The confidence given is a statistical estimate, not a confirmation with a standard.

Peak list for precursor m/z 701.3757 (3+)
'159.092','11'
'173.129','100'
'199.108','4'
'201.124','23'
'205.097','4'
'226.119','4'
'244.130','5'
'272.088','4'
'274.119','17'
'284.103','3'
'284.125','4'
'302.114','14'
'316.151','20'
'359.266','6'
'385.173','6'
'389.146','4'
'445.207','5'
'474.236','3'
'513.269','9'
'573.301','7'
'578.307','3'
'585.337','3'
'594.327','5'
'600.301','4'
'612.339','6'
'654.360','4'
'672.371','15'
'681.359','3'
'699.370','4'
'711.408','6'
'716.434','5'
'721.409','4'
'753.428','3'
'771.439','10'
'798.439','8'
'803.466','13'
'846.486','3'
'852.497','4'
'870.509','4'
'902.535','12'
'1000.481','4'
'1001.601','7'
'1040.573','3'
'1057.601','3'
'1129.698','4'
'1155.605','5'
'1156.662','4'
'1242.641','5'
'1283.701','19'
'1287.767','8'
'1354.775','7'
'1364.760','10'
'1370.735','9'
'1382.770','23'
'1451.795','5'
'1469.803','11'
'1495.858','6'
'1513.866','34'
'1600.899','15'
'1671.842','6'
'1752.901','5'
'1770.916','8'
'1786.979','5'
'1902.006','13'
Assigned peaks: 359.266 y3 +KVL, 716.434 y7, 803.466 y8 +S, 902.535 y9 +V, 1001.601 y10 +V, 1129.698 y11 +K, 1287.767 y13 +GT, 1513.866 y15 +PE, 1600.899 y16 +S, 1786.979 y17 +W, 1902.006 y18 +D, 201.124 b2 +TV, 316.151 b3 +D, 1495.858 y15-H2O, 173.129 a2, 244.130 internal KD, 274.119 internal WS, 284.125 internal PEG, 302.114 internal DW, 385.173 internal PEGT, 389.146 internal DWS, 513.269 internal PEGTK, 612.339 internal PEGTKV, 159.092 imm(W)
Putative peptide: TVDWSPEGTKVVSGGKDKVL
Confidence in the match: almost certain
Mods: none; Chemical formula: C93H152N24O31; Precursor mass error: -0.1 ppm; Cleavages seen: 11 of 19

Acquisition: The biological material was derived from Caenorhabditis elegans. Sample details: strain: syp-4::ha(ie29); gfp::cosa-1(meIs8); genotype: HA-tagged SYP-4, GFP-tagged COSA-1; material: meiotic nuclei from germline; time: young adult (48 hours after L1); medium: peptone-enriched nematode growth medium with E. coli OP50; treatment: bait: anti-HA antibody (SYP-4::HA); extract: anti-HA immunoprecipitation, in-gel digestion. Cleaved with chymotrypsin.